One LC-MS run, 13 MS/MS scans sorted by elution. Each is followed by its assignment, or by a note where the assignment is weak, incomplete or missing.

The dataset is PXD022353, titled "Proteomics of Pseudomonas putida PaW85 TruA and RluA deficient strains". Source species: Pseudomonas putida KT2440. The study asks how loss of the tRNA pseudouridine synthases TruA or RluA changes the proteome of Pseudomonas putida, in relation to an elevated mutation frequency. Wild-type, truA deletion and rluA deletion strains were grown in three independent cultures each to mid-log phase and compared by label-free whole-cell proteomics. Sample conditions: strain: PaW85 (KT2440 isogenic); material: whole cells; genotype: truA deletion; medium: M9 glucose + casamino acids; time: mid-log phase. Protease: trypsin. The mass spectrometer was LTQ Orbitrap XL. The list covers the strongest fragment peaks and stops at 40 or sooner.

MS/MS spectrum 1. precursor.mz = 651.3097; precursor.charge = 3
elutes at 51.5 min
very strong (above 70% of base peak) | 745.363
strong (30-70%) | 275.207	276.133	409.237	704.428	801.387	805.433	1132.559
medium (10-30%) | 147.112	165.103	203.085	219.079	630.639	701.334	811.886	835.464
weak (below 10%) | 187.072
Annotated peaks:
- y(1) +K, 147.11
- y(2) +K, 275.21
- y(8), 805.43
- y(14)++, 745.36
- b(2) +AD, 187.07
- y(13)-NH3++, 701.33
- internal FQ, 276.13
Peptide candidates:
1. ADFQAQDNQQGSGTLDKK selected as M+1 - 0.90
Modifications: none | Protein: TonB C-terminal domain-containing protein (PP_4994, Q88D34) | Order not shown by the fragments: A1-D2, F3-Q4, A5-Q10, G11-D16

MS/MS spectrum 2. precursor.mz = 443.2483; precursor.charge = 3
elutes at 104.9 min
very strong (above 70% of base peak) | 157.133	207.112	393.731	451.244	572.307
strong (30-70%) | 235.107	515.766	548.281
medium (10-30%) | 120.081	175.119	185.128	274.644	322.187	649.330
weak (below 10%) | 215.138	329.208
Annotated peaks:
- y(1) +R, 175.12
- y(5)++, 329.21
- y(6)++ +E, 393.73
- y(7)++ +N(deam), 451.24
- y(8)++ +E, 515.77
- y(9)++ +L, 572.31
- b(2) +AL, 185.13
- a(2), 157.13
Peptide candidates:
1. ALLEN(deam)EVNRLR - 0.95
Modifications: deamidation on N5 | Protein: Trigger factor (tig, Q88KJ1) | Order not shown by the fragments: A1-L2, V7-L10

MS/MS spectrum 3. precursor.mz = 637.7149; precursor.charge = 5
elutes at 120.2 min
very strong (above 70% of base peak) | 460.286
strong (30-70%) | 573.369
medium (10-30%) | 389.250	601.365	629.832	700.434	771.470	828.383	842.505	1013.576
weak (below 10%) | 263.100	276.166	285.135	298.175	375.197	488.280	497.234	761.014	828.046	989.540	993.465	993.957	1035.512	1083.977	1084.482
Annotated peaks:
- y(2) +TR, 276.17
- y(3) +L, 389.25
- y(4) +A, 460.29
- y(5) +I, 573.37
- b(19)++, 993.47
- b(24)+++, 828.05
- b(3)-H2O, 298.18
- internal PLGND, 497.23
- b(24)+++ 13C, 828.38
Peptide candidates:
1. TTIGFGSPNKQGKEDC(cam)HGAPLGNDEIALTR selected as M+1 - 0.55

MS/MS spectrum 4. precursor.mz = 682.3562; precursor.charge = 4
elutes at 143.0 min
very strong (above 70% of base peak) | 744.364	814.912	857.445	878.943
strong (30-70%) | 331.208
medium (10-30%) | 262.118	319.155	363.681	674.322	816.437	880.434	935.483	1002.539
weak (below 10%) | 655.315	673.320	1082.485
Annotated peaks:
- y(3) +GVR, 331.21
- y(9), 1082.49
- y(11)++ +HK, 674.32
- y(14)++ +PIA, 814.91
- y(16)++ +GA, 878.94
- y(17)++ +L, 935.48
- b(7), 673.32
- b(8) +A, 744.36
- b(9) +L, 857.45
- b(7)-H2O, 655.32
- b(8)-H2O++, 363.68
Peptide candidates:
1. RAAGETSALLGAPIAHKDLFC(cam)TN(deam)GVR - 0.85
Modifications: carbamidomethylation on C21 and deamidation on N23 | Protein: Glutamyl-tRNA(Gln) amidotransferase subunit A (gatA, Q88PB9) | Order not shown by the fragments: R1-S7, G11-A12, P13-A15, H16-K17, D18-N23, G24-R26

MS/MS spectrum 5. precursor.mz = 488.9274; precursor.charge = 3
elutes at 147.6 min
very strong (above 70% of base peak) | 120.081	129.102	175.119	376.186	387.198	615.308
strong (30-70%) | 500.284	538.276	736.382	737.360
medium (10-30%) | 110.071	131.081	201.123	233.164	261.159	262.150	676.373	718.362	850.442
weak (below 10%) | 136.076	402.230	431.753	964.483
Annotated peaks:
- y(1) +R, 175.12
- y(3) +PD, 387.20
- y(4) +L, 500.28
- y(5) +D, 615.31
- b(4), 538.28
- b(6) +PT, 736.38
- b(8) +ID, 964.48
- b(6)-H2O, 718.36
- immonium F, 120.08
- immonium Y, 136.08
Peptide candidates:
1. YRAFPTIDLPDR selected as M+1 - 0.99
Modifications: none | Protein: 2-isopropylmalate synthase (leuA, Q88P28) | Order not shown by the fragments: Y1-F4, P5-T6, P10-D11

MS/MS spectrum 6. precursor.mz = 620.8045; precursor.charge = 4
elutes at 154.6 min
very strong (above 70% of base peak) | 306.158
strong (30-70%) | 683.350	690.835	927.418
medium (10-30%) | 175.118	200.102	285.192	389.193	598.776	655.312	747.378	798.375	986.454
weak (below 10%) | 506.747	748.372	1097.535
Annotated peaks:
- y(1) +R, 175.12
- y(9)++, 598.78
- y(10)++ +I, 655.31
- y(11)++ +A, 690.84
- y(12)++ +L, 747.38
- b(9), 986.45
Peptide candidates:
1. AREEAETAQLAIEQMTFRNDR selected as M+1 - 0.90
Modifications: none | Protein: PqqA peptide cyclase (pqqE, Q88QV8) | Order not shown by the fragments: A1-Q9, E13-D20

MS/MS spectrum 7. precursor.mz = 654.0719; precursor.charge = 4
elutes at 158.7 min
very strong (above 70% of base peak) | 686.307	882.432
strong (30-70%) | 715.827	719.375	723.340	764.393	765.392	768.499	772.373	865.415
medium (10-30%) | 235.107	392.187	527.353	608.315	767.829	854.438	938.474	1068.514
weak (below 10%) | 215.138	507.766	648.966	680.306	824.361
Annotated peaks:
- y(6), 608.32
- y(7) +N(deam), 723.34
- y(9) +SK, 938.47
- y(12)++ +EYE, 680.31
- y(13)++ +A, 715.83
- y(14)++ +L, 772.37
- y(15)++ +W, 865.42
- b(6), 686.31
- b(7)++ +P, 392.19
- b(8) +V, 882.43
- b(9) +W, 1068.51
- a(8), 854.44
- internal YA, 235.11
Peptide candidates:
1. LRDDGEPVWLAEYESKN(deam)GYAAAR selected as M+2 - 0.90
Modifications: deamidation on N17 | Protein: NADH-quinone oxidoreductase subunit F (nuoF, Q88FH3) | Order not shown by the fragments: L1-E6, E12-E14, S15-K16, G18-R23

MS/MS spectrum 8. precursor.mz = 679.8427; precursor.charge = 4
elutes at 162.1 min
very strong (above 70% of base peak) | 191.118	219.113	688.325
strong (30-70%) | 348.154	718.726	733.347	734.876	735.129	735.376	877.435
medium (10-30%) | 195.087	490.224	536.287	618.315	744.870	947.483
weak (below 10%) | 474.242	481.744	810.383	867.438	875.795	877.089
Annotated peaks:
- y(4), 490.22
- y(5) +K, 618.32
- y(6) +D, 733.35
- y(8) +TI, 947.48
- y(8)++, 474.24
- y(13)++, 688.33
- y(14)++ +I, 744.87
- y(15)++ +M, 810.38
- b(2) +HG, 195.09
- b(5) +VLE, 536.29
- b(14)++, 734.88
- b(14)++ 13C, 735.38
Peptide candidates:
1. HGVLEKFGVEMIGANADTIDKAEDR selected as M+1 - 0.90
Modifications: none | Protein: Carbamoyl phosphate synthase large chain (carB, Q88DU6) | Order not shown by the fragments: H1-G2, V3-E5, K6-E10, G13-A14, N15-D17, T18-I19, A22-R25

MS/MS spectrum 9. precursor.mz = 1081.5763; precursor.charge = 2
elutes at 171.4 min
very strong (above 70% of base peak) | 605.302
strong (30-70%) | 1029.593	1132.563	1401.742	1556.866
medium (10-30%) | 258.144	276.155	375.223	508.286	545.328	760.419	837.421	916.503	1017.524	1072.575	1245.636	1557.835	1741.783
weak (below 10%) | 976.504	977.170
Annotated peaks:
- y(7), 916.50
- b(12), 1245.64
- precursor-NH3++, 1072.58
Peptide candidates:
1. GKVAMIGQMITDMRPFIPR selected as M+1 - 0.60
2. FDVVISVDTSTPAVIRESAR - 0.05
Different peptides fit this precursor.

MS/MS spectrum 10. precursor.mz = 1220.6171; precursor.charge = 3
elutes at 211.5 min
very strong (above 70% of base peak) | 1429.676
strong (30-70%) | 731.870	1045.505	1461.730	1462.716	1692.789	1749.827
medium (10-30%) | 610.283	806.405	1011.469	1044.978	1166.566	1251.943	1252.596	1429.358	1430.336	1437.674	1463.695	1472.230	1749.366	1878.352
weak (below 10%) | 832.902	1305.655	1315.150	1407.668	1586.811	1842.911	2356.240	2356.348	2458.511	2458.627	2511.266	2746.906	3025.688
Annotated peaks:
- y(15), 1586.81
- y(21), 2356.24
- y(32)++, 1749.37
- b(22)++, 1252.60
- b(31)++, 1692.79
Peptide candidates:
1. C(cam)IPGMLVMTPSDENELRKMLSTGHLYNGPAAVR selected as M+2 - 0.55

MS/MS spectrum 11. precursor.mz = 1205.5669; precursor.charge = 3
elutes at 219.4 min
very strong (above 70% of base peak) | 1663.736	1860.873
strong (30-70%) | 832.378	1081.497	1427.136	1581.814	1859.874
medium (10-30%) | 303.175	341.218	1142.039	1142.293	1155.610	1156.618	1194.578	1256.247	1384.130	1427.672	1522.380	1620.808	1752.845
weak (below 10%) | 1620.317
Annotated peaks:
- y(2) +QR, 303.18
- y(12), 1663.74
- y(12)++, 832.38
- y(14) +PV, 1859.87
- b(11), 1194.58
- b(17), 1752.85
- y(14) 13C, 1860.87
Peptide candidates:
1. NDLNGPLRQDADSVVSAPVPEDWWQLYQDQR selected as M+3 - 0.50
2. NDLN(deam)GPLRQDADSVVSAPVPEDWWQLYQDQR selected as M+2 - 0.10
Deamidation and a 13C precursor both add about 1 Da.

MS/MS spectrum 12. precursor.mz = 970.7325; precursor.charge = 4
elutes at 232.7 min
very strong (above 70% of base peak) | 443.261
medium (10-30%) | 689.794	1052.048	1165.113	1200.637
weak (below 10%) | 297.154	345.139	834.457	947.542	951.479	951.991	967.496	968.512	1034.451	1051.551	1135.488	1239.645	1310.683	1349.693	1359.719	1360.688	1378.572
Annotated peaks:
- y(4), 443.26
- y(11), 1359.72
- y(16)++, 951.48
- y(18)++ +SI, 1051.55
- y(21)++ +GGL, 1165.11
- y(22)++ +A, 1200.64
- b(10), 1034.45
- b(11) +T, 1135.49
- b(14) +AGD, 1378.57
- b(14)++, 689.79
- internal PAQ, 297.15
- internal TAGD, 345.14
- y(18)++ 13C, 1052.05
Peptide candidates:
1. SDGTLDKDAMTAGDVAGGLSIGEDKIFQLNDWIPAQK selected as M+3 - 0.90
Modifications: none | Protein: Flagellar hook protein FlgE (flgE, Q88ER5) | Order not shown by the fragments: S1-M10, A12-D14, G17-L19, S20-I21, G22-I26, F27-I33, P34-K37

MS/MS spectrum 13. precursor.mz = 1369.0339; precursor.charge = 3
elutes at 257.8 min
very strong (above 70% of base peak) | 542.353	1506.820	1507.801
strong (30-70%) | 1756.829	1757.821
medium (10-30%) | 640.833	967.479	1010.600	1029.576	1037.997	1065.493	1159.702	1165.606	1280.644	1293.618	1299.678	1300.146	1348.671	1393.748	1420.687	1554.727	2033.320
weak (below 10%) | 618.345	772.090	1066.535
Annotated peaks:
- y(15), 1420.69
- y(26)++, 1300.15
- b(9), 967.48
- b(10) +V, 1066.54
- b(11) +V, 1165.61
- b(12) +D, 1280.64
- b(12)++, 640.83
- b(13) +L, 1393.75
- b(14) +L, 1506.82
Peptide candidates:
1. AEDRVPDALVVDLLPAGLELENQNLAQSAASLDN(deam)ASSAVK - 0.20
2. AEDRVPDALVVDLLPAGLELENQN(deam)LAQSAASLDNASSAVK - 0.15
3. AEDRVPDALVVDLLPAGLELEN(deam)QNLAQSAASLDNASSAVK - 0.15